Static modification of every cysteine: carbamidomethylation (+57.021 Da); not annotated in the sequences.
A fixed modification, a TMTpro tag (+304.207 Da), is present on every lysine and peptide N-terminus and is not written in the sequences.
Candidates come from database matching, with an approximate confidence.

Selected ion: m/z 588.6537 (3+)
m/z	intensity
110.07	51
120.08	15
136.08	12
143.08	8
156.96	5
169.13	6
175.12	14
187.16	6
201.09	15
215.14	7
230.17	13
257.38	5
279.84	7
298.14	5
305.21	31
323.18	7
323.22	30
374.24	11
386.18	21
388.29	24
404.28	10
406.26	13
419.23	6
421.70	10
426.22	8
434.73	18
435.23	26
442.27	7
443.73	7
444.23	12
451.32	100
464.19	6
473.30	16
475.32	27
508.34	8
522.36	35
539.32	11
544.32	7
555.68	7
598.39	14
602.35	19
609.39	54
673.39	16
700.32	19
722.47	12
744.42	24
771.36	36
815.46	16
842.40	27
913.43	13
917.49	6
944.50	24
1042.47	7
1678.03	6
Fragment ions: AA internal at 143.08; EA internal at 201.09; tag ion at 305.21; y1 at 451.32; b2-H3PO4 at 473.30; y2 at 522.36; b3-H3PO4 at 602.35; y3 at 609.39; b4-H3PO4 at 673.39; b3 at 700.32; y4 at 722.47; b5-H3PO4 at 744.42; b4 at 771.36; b6-H3PO4 at 815.46; b5 at 842.40; b6 at 913.43; b7-H3PO4 at 944.50; b7 at 1042.47
Putative IDs:
* S(+79.97)VEAAAELSAK (99%)
Calculated monoisotopic mass: 1762.9363 Da
Error: +1.7 ppm
Species: Homo sapiens
Residues the ladder does not order: S1-E3

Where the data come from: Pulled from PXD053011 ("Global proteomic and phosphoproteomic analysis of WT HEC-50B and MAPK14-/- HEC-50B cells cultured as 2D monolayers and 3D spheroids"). Taxonomy: Homo sapiens. Conditions of this sample: strain: HEC-50B; material: cells; time: 12 days culture; extract: phosphopeptides (Fe-NTA enrichment); mixed conditions: wild type and MAPK14 knockout, 2D monolayer and 3D spheroid; fraction: 4. The protein sample was treated with trypsin for digestion. The peptide ions were fragmented by HCD; the mass spectrometer was Orbitrap Exploris 480.